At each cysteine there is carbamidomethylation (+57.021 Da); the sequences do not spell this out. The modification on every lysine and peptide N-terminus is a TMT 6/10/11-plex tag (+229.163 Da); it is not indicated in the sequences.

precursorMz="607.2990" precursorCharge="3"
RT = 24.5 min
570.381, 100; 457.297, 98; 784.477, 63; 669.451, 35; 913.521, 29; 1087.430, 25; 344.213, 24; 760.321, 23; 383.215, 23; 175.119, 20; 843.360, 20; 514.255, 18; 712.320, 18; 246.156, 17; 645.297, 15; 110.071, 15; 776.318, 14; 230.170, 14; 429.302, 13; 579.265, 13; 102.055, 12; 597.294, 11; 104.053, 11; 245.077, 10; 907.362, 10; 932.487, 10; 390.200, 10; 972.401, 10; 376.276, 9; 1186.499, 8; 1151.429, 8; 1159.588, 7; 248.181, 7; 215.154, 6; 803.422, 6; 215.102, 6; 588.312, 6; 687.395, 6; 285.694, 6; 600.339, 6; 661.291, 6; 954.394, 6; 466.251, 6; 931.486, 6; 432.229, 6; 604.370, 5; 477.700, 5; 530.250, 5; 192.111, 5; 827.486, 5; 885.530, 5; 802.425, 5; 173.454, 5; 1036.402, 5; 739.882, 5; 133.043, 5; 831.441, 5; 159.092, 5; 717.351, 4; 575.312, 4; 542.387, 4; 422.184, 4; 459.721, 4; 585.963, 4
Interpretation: NILVDEMDM[Oxidation]MHAR, probability 0.45 or NILVDEMDMM[Oxidation]HAR, probability 0.25 or NILVDEM[Oxidation]DMMHAR, probability 0.15
Same sequence; the site is what is uncertain.
Organism: Homo sapiens
Annotated peaks (best match): 175.119 -> y1, 246.156 -> y2, 383.215 -> y3, 192.111 -> y3(2+), 514.255 -> y4, 661.291 -> y5, 776.318 -> y6, 907.362 -> y7, 1036.402 -> y8, 1151.429 -> y9, 344.213 -> b1, 457.297 -> b2, 570.381 -> b3, 669.451 -> b4, 784.477 -> b5, 913.521 -> b6, 1159.588 -> b8, 597.294 -> y5-CH4SO, 712.320 -> y6-CH4SO, 843.360 -> y7-CH4SO, 972.401 -> y8-CH4SO, 1087.430 -> y9-CH4SO, 1186.499 -> y10-CH4SO, 429.302 -> a2, 542.387 -> a3, 885.530 -> a6, 585.963 -> p-CH4SO(3+), 215.102 -> int(VD), 245.077 -> int(DE), 102.055 -> Imm-E, 104.053 -> Imm-M, 110.071 -> Imm-H, 230.170 -> intact tag

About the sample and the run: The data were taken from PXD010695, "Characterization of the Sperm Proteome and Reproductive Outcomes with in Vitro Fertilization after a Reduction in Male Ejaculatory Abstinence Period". Origin (species): Homo sapiens. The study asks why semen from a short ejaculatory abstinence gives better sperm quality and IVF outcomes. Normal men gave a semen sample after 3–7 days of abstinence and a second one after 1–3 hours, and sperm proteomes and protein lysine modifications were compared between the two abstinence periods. The sample: material: sperm from semen; clinical group: normal. Proteins were proteolysed with trypsin. The instrument was Orbitrap Fusion, and the fragmentation method was HCD.